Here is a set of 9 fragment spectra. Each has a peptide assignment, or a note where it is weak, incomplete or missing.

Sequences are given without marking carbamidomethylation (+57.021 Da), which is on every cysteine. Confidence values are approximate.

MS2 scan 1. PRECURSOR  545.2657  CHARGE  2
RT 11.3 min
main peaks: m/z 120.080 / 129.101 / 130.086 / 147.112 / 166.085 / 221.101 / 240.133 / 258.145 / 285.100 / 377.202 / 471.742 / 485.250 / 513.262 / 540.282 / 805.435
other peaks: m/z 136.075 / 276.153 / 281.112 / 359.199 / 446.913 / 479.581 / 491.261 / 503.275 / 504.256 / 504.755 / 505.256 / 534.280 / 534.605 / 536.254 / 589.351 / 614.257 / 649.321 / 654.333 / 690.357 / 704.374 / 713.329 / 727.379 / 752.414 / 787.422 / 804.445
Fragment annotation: y1 +K 147.11, y2 +E 276.15, y3 +T 377.20, y5 +IV 589.35, y6 +D 704.37, y7 +T 805.44, y8(2+) +H 471.74, b2 +M[Oxidation]H 285.10, b5 +TDI 614.26, b6 +V 713.33, y1-18 129.10, y1-17 130.09, y2-18 258.15, y7-18 787.42, b2-64 221.10, b6-64 649.32, p-64(2+) 513.26, p-18(2+) 536.25
Assignment: M[Oxidation]HTDIVTEK (prob. 99%)
Theoretical neutral mass: 1088.5172 Da
Mass error: -0.3 ppm

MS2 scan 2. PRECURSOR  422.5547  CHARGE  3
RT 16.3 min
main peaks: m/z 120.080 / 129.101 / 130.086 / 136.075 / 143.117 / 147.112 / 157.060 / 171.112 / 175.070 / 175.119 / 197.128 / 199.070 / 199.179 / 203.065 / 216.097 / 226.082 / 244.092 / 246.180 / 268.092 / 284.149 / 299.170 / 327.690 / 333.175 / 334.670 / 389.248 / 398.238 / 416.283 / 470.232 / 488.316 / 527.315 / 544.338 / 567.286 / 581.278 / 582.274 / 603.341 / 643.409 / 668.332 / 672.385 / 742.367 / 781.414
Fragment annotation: y1 +K 147.11, y3 +GE 333.18, y4 +H 470.23, y5 +P 567.29, y5(2+) 284.15, y6 +T 668.33, y6(2+) 334.67, y7 +I 781.41, b2 +NE 244.09, y1-18 129.10, y1-17 130.09, b2-18 226.08, a2 216.10
Assignment: NEQLITPHGEK (prob. 99%)
Theoretical neutral mass: 1264.6412 Da
Mass error: +0.9 ppm

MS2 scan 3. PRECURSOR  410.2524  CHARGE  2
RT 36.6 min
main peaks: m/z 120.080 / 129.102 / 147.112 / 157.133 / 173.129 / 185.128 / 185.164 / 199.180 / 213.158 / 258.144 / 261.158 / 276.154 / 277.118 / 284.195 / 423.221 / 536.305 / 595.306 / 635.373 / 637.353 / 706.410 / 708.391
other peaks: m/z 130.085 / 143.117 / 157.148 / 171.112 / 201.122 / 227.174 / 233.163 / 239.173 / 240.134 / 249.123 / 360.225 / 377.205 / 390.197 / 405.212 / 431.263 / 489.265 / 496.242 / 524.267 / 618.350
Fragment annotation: y1 +K 147.11, y2 +E 276.15, y3 +F 423.22, y4 +I 536.31, y5 +V 635.37, y6 +A 706.41, b2 +IA 185.13, b3 +V 284.20, y1-18 129.10, y1-17 130.09, y2-18 258.14, y3-18 405.21, y5-17 618.35, a2 157.13, internal AV-28 143.12, internal AV 171.11, internal VI-28 185.16, internal VI 213.16, internal IF-28 233.16, internal FE-28 249.12, internal IF 261.16, internal FE 277.12, internal VIF 360.23, internal IFE 390.20, internal AVIF 431.26, internal VIFE 489.27, immonium F 120.08
Assignment: IAVIFEK (prob. 99%)
Theoretical neutral mass: 818.4902 Da
Mass error: +0.1 ppm

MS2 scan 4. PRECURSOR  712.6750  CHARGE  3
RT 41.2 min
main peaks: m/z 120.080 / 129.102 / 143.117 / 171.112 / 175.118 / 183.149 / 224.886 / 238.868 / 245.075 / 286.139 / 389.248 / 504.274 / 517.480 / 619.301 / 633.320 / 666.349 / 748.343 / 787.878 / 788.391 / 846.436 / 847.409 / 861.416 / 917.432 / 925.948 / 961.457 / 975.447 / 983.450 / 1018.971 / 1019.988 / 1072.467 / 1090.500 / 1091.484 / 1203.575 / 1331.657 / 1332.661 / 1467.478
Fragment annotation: y1 +R 175.12, y3 +LT 389.25, y4 +D 504.27, y5 +E 633.32, y6 +D 748.34, y7 +V 847.41, y8 +N 961.46, y9 +E 1090.50, y10 +L 1203.58, y11 +K 1331.66, y11(2+) 666.35, y13(2+) +NE 787.88, y14(2+) +F 861.42, y15(2+) +E 925.95, y16(2+) +D 983.45, y17(2+) +A 1018.97, b2 +VA 171.11, b3 +D 286.14, y9-18 1072.47, y15-17(2+) 917.43, a2 143.12, internal DE 245.08, immonium F 120.08, y11 M+1 1332.66
Assignment: VADEFNEKLENVDEDLTR (prob. 99%)
Theoretical neutral mass: 2135.0019 Da
Mass error: +0.6 ppm

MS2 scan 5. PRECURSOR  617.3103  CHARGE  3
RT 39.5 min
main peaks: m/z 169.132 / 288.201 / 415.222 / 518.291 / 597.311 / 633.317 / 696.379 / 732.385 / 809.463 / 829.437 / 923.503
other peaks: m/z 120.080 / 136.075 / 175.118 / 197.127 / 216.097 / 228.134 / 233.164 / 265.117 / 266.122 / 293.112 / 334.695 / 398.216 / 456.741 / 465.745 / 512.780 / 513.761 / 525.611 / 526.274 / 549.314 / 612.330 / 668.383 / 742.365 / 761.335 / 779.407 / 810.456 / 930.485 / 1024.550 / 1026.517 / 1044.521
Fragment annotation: y1 +R 175.12, y6 761.34, y13(2+) 779.41, b2 +YE 293.11, a2 265.12, immonium Y 136.08
Assignment: YEIVDDKLIDVNEER (prob. 60%) or something unlisted (prob. 40%)

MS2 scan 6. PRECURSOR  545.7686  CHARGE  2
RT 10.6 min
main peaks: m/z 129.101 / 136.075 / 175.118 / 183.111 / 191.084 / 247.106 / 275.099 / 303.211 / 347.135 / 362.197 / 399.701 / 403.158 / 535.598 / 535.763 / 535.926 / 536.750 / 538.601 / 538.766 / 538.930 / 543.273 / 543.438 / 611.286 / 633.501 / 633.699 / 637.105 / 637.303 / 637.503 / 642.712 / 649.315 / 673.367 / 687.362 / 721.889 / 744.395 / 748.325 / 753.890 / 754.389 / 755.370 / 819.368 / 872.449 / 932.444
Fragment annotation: y1 +R 175.12, y6 673.37, y7 +A 744.40, y8 +Q 872.45, b3 +M[Oxidation]AQ 347.14, a2 191.08, p-18(2+) 536.75
Assignment: M[Oxidation]AQAQEAVAR (prob. 90%)
Theoretical neutral mass: 1089.5237 Da
Mass error: -1.0 ppm

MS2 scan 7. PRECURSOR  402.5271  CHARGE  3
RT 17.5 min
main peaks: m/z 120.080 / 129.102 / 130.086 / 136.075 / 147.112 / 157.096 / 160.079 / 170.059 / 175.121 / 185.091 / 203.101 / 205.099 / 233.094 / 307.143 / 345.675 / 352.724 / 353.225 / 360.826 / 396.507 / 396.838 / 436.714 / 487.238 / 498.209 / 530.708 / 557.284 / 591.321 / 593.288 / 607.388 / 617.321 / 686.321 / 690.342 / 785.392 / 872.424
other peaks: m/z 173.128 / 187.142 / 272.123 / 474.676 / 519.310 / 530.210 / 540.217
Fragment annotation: y1 +K 147.11, y2 +C 307.14, y4 +HL 557.28, y5 +E 686.32, y6 +V 785.39, y7 +S 872.42, y7(2+) 436.71, y8(2+) +T 487.24, b2 +MT 233.09, y1-18 129.10, y1-17 130.09, a2 205.10, internal EHLC 540.22
Assignment: MTTSVEHLCK (prob. 99%)
Theoretical neutral mass: 1204.5580 Da
Mass error: +1.2 ppm

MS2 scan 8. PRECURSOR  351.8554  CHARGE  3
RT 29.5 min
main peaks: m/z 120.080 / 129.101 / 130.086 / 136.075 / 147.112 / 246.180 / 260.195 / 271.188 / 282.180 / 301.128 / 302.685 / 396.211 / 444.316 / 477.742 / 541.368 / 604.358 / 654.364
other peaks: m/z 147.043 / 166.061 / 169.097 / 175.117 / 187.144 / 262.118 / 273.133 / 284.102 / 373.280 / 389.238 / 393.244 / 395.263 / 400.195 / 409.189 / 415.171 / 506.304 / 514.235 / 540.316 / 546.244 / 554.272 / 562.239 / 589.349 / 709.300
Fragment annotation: y1 +K 147.11, y2 +V 246.18, y3 +F 393.24, y4 +F 540.32, y5 +N 654.36, y6(2+) +H 396.21, y7(2+) +Y 477.74, b3 +VYH 400.20, b4 +N 514.24, y1-18 129.10, y1-17 130.09, internal NF 262.12, internal YH-28 273.13, internal YH 301.13, internal YHN 415.17, internal HNFF 546.24, internal YHNF 562.24, immonium F 120.08, immonium Y 136.08
Assignment: VYHNFFVK (prob. 99%)
Theoretical neutral mass: 1052.5444 Da
Mass error: +0.0 ppm

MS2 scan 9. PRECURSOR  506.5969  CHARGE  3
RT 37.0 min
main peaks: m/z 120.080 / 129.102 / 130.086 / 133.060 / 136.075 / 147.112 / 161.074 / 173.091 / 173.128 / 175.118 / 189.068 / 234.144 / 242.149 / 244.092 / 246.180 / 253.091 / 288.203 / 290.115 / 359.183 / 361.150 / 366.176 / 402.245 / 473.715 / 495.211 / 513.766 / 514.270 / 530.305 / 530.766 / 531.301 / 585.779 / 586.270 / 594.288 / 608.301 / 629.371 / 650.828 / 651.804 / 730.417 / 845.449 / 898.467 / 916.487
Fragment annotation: y1 +R 175.12, y2 +L 288.20, y3 +N 402.25, y4 +Q 530.31, y5 +V 629.37, y6 +T 730.42, y7 +D 845.45, y8 +A 916.49, b2 +GM 189.07, b3 +T 290.12, b4 +A 361.15, y8-18 898.47, y9-18(2+) 513.77, y9-17(2+) 514.27, a2 161.07
Assignment: GMTALQADTVQNLR (prob. 99%)
Theoretical neutral mass: 1516.7668 Da
Mass error: +1.4 ppm

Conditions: Organism: Caenorhabditis elegans. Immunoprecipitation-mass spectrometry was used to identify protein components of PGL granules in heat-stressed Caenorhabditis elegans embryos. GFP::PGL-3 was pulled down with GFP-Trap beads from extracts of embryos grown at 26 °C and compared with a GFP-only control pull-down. Sample conditions: material: embryos; treatment: heat stress (26 °C); extract: GFP-Trap immunoprecipitation. Proteolysis was carried out with trypsin. Fragmentation by HCD; spectra measured on Orbitrap Exploris 480.